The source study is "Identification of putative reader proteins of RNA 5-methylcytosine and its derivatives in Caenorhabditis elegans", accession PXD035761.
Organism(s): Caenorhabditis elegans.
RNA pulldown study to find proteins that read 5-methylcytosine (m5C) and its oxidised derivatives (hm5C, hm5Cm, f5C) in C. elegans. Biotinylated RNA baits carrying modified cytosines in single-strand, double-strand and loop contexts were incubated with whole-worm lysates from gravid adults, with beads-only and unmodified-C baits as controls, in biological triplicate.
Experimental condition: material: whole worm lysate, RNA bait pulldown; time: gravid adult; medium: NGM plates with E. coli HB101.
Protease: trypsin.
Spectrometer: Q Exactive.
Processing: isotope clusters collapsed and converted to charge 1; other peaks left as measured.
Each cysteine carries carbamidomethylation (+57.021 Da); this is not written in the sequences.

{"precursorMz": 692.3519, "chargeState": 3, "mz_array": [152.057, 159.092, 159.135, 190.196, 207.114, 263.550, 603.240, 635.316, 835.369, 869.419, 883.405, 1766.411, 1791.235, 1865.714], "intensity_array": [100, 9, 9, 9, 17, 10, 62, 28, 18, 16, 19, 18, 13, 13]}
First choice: (-17.03)-QAACIAREPLLSFGTCLGK
Conf.: 60%
Neutral mass: 2074.034 Da
Assigned peaks:
mz,ion
635.316,y6
883.405,b8
869.419,y8